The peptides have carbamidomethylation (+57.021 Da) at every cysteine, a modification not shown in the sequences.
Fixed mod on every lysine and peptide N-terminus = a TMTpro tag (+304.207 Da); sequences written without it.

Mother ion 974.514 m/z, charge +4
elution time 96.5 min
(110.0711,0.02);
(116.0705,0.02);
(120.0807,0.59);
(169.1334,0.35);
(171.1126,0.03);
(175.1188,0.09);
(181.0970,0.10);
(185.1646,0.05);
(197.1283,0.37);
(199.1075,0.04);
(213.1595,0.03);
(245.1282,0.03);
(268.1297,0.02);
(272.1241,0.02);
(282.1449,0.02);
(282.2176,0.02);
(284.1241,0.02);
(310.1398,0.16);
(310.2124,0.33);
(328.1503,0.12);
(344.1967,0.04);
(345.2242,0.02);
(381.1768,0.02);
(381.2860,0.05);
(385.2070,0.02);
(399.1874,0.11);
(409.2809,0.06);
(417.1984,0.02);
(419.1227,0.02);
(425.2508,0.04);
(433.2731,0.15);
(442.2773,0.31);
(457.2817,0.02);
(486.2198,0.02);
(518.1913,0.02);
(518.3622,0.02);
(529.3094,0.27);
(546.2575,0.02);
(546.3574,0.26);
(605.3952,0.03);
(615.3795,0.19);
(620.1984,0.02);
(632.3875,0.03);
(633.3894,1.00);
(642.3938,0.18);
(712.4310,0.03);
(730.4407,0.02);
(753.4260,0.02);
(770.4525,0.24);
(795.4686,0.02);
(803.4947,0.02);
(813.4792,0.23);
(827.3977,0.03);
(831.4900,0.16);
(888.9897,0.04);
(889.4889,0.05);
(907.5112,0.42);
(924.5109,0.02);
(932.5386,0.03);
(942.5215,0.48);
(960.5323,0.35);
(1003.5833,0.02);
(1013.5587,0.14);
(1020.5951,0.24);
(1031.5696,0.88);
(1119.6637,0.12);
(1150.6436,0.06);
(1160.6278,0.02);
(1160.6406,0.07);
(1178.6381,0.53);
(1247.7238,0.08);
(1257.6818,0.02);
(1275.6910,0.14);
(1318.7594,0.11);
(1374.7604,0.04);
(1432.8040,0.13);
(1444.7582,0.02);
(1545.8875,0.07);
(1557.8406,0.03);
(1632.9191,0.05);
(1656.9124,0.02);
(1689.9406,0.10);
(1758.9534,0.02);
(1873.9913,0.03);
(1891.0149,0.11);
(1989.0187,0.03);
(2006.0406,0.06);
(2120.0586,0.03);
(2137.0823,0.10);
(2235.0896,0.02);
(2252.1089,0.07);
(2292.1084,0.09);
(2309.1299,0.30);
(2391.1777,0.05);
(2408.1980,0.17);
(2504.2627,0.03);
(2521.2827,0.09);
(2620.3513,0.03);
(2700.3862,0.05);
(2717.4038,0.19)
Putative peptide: QLSPTEAFPVLVGDMDNSGSLNAQVIHQLSPGLR (prob. 99%)
Modified residues: only the fixed ones; Molecular formula: C164[13C]7H277N45[15N]2O54S; Calculated mass: 3894.0270 Da; Matched intensity: 96%; Bonds covered: 32 of 33; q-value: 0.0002; From protein: Mitochondrial import receptor subunit TOM40 homolog (Tomm40, Q75Q40); Location: 140-173; Species: Rattus norvegicus; Order taken from the database: G32-L33
Fragment ions:
* 175.1188 = y1 +R
* 345.2242 = y3 +GL
* 442.2773 = y4 +P
* 529.3094 = y5 +S
* 642.3938 = y6 +L
* 770.4525 = y7 +Q
* 907.5112 = y8 +H
* 1020.5951 = y9 +I
* 1119.6637 = y10 +V
* 1247.7238 = y11 +Q
* 1318.7594 = y12 +A
* 1432.8040 = y13 +N
* 1545.8875 = y14 +L
* 1632.9191 = y15 +S
* 1689.9406 = y16 +G
* 888.9897 = y17^2 +S
* 1891.0149 = y18 +N
* 2006.0406 = y19 +D
* 2137.0823 = y20 +M
* 2252.1089 = y21 +D
* 2309.1299 = y22 +G
* 2408.1980 = y23 +V
* 2521.2827 = y24 +L
* 2620.3513 = y25 +V
* 2717.4038 = y26 +P
* 433.2731 = b1 +Q
* 546.3574 = b2 +L
* 633.3894 = b3 +S
* 730.4407 = b4 +P
* 831.4900 = b5 +T
* 960.5323 = b6 +E
* 1031.5696 = b7 +A
* 1178.6381 = b8 +F
* 1275.6910 = b9 +P
* 1374.7604 = b10 +V
* 1758.9534 = b14
* 425.2508 = y4-17
* 753.4260 = y7-17
* 1873.9913 = y18-17
* 1989.0187 = y19-17
* 2120.0586 = y20-17
* 2235.0896 = y21-17
* 2292.1084 = y22-17
* 2391.1777 = y23-17
* 2504.2627 = y24-17
* 2700.3862 = y26-17
* 615.3795 = b3-18
* 712.4310 = b4-18
* 813.4792 = b5-18
* 942.5215 = b6-18
* 1013.5587 = b7-18
* 1160.6278 = b8-18
* 1257.6818 = b9-18
* 518.3622 = a2
* 605.3952 = a3
* 803.4947 = a5
* 932.5386 = a6
* 1150.6436 = a8
* 169.1334 = PV-28 internal
* 171.1126 = GL internal
* 181.0970 = PT-18 internal
* 185.1646 = VL-28 internal
* 197.1283 = PV internal
* 199.1075 = PT internal
* 213.1595 = VL internal
* 245.1282 = FP internal
* 272.1241 = VGD internal
* 310.1398 = PTE-18 internal
* 310.2124 = PVL internal
* 328.1503 = PTE internal
* 344.1967 = FPV internal
* 385.2070 = LVGD internal
* 399.1874 = PTEA internal
* 409.2809 = PVLV internal
* 419.1227 = GDMD internal
* 457.2817 = FPVL internal
* 546.2575 = PTEAF internal
* 110.0711 = Imm-H
* 120.0807 = Imm-F
* 889.4889 = y17^2 isotope

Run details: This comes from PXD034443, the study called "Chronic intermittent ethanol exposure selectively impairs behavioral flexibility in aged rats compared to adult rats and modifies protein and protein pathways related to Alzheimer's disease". The analysed material came from Rattus norvegicus. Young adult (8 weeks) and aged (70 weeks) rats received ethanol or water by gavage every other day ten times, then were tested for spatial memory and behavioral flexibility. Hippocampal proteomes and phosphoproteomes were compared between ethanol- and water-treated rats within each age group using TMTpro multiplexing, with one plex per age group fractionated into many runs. Conditions of this sample: material: hippocampus; time: aged (70 weeks old at start); tmt mix: ethanol gavage and water gavage rats; fraction: 17. Peptides were generated by digestion with trypsin. Instrument: Q Exactive HF.